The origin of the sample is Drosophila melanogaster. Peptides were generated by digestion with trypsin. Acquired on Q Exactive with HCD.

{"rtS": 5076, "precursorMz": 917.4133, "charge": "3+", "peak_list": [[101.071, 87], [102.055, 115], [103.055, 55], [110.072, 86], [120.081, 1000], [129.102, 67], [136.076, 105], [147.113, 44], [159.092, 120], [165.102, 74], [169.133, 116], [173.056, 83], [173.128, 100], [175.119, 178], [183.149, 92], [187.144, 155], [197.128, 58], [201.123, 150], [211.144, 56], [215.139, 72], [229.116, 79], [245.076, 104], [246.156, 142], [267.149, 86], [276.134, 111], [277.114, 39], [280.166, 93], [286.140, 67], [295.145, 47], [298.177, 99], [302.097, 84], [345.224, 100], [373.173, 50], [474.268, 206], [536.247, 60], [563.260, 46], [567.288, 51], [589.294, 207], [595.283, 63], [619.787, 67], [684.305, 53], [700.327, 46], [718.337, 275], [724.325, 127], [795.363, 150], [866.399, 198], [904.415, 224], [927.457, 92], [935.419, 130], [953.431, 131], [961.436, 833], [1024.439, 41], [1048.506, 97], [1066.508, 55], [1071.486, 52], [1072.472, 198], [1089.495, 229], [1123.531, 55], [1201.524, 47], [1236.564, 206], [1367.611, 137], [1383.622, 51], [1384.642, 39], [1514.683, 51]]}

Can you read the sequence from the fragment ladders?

The precursor sits at m/z 917.4133 with charge 3+, so the neutral mass is 2749.218 Da.

With water plus a proton (19.018) as the starting point, the y ladder from the C-terminus reads:
y1 175.119: +156.101 = R
y2 246.156: +71.037 = A
y3 345.224: +99.068 = V
y4 474.268: +129.044 = E
y5 589.294: +115.026 = D
y6 718.337: +129.043 = E
y7 904.415: +186.078 = W
y8 961.436: +57.021 = G
y9 1089.495: +128.059 = Q
y10 1236.564: +147.069 = F
y11 1383.622: +147.058 = F
Between the last y ion and the whole peptide (MH+): 1366.60 = a gap, not read here

From the N-terminus, the b series, with one proton (1.007) as its origin:
b2 215.139: +214.132 = tentatively L/I + T, order unknown
b 595.283: +380.144 = a gap, not read here
b 724.325: +129.042 = E
b 795.363: +71.038 = A
b 866.399: +71.036 = A
b 953.431: +87.032 = S
b 1066.508: +113.077 = L/I
b 1123.531: +57.023 = G
b 1367.611: +244.080 = tentatively D + E, or M(+15.99) + P, order unknown
b 1514.683: +147.072 = F

Together the steps give {214.132}{380.144}EAASLG{244.080}FFQGWEDEVAR, with each open stretch written as its mass. I and L are not distinguished.

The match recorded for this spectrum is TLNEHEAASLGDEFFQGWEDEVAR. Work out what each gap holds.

214.132 = TL (calculated 214.132)
380.144 = NEH (calculated 380.144)
244.080 = DE (calculated 244.070)
The whole peptide comes to 2749.226 Da, against 2749.218 measured.

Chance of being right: 0.99
Peak labels:
ion	m/z
y_1	175.119
y_2	246.156
y_3	345.224
y_4	474.268
y_5	589.294
y_6	718.337
y_7	904.415
y_8	961.436
y_9	1089.495
y_10	1236.564
y_11	1383.622
b_2	215.139
b_5	595.283
b_6	724.325
b_7	795.363
b_8	866.399
b_9	953.431
b_10	1066.508
b_11	1123.531
b_12++	619.787
b_13	1367.611
b_13++	684.305
b_14	1514.683
y_6-H2O	700.327
y_9-H2O	1071.486
y_9-NH3	1072.472
y_9-H2O++	536.247
b_2-H2O	197.128
b_9-H2O	935.419
b_10-H2O	1048.506
a_2	187.144
a_5	567.288
internal GD	173.056
internal SL-CO	173.128
internal SL	201.123
internal EV	229.116
internal DE	245.076
internal FF-CO	267.149
internal FQ	276.134
internal LGD	286.140
internal FF	295.145
internal GDE	302.097
internal SLGD	373.173
Q immonium	101.071
E immonium	102.055
H immonium	110.072
F immonium	120.081
W immonium	159.092